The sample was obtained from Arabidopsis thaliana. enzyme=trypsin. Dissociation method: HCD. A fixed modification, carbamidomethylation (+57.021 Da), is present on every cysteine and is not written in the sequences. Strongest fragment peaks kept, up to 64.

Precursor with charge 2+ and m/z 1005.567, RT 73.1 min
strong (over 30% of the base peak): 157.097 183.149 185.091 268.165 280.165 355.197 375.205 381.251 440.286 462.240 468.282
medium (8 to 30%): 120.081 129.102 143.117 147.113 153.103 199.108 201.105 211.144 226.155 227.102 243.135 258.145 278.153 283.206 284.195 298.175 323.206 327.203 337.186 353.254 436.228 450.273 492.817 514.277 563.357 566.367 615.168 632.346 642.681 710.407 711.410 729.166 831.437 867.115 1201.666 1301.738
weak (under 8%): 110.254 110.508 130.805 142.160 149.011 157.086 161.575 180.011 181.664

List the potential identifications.
1. SPIGILEVGILSAQGLSPMK - high

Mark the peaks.
355.197 = b4; 440.286 = a5; 280.165 = b3-18; 468.282 = b5; 462.240 = y4; 268.165 = int(PIG); 375.205 = y3; 157.097 = a2; 183.149 = int(PI-28); 381.251 = int(PIGI); 185.091 = b2; 632.346 = y6; 298.175 = b3; 1201.666 = y12; 211.144 = int(PI); 129.102 = y1-18; 243.135 = int(LE); 337.186 = b4-18; 831.437 = y8; 710.407 = b7; 284.195 = int(IGI); 563.357 = b6-18; 450.273 = b5-18; 278.153 = y2; 147.113 = y1; 327.203 = a4; 258.145 = int(GLS)